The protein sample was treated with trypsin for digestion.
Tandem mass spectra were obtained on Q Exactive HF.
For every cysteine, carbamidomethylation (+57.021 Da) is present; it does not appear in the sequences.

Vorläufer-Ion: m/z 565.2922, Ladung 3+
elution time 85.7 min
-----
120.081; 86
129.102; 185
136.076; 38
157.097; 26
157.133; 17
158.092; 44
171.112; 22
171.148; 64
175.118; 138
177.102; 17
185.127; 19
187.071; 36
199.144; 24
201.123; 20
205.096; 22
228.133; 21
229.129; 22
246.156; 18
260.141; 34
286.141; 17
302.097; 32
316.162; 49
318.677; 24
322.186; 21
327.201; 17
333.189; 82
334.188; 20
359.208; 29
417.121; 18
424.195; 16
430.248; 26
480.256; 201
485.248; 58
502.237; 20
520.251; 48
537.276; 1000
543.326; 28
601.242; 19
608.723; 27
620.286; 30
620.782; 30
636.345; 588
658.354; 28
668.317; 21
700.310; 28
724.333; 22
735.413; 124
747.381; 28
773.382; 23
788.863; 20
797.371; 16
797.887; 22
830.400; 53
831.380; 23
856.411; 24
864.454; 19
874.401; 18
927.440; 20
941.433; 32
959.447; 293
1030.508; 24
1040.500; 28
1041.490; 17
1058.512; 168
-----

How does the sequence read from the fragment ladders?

The neutral mass is 1692.855 Da for the 3+ precursor at m/z 565.2922.

Beginning at water plus a proton (19.018), read the y ions from the C-terminus:
y1 175.118: +156.100 = R
y2 246.156: +71.038 = A
y3 333.189: +87.033 = S
y4 480.256: +147.067 = F
y5 537.276: +57.020 = G
y6 636.345: +99.069 = V
y7 735.413: +99.068 = V
y8 864.454: +129.041 = E
From the end of the y ladder to the whole peptide (MH+): 829.41 = unidentified residues

b ladder, read from the N-terminal end, beginning with a proton (1.007):
b2 260.141: +259.134 = possibly K + M
b3 359.208: +99.067 = V
b4 430.248: +71.040 = A
b5 543.326: +113.078 = L/I
b6 658.354: +115.028 = D
b7 773.382: +115.028 = D
b8 830.400: +57.018 = G
b9 959.447: +129.047 = E
b10 1058.512: +99.065 = V

Reading, N- to C-terminus: [259.134 Da]VALDDGEVVGFSAR (unresolved stretches are given as masses). L stands for leucine or isoleucine, which have the same mass.

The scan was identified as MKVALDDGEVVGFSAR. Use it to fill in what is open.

- MK: calculated 259.135, observed 259.134
The peptide's calculated mass is 1692.851 Da.

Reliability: 90%
Competing matches: KMVALDDGEVVGFSAR (prob. 5%)
Peak assignments, taking the likeliest candidate:
immonium F 120.081
internal VG-CO 129.102
internal VG 157.097
internal AL-CO 157.133
y1-NH3 158.092
internal VA 171.112
internal VV-CO 171.148
y1 175.118
internal GF-CO 177.102
internal AL 185.127
internal GE 187.071
internal VV 199.144
internal GF 205.096
y2-NH3 229.129
y2 246.156
b2 260.141
internal GEV 286.141
internal DGE 302.097
y3-NH3 316.162
y6^2+ 318.677
y3 333.189
b3 359.208
internal DDGE 417.121
b4 430.248
y4 480.256
y5-NH3 520.251
y5 537.276
b5 543.326
y6 636.345
b6 658.354
y7 735.413
b7 773.382
b8 830.400
y8 864.454
b9-H2O 941.433
b9 959.447
b10-H2O 1040.500
b10-NH3 1041.490
b10 1058.512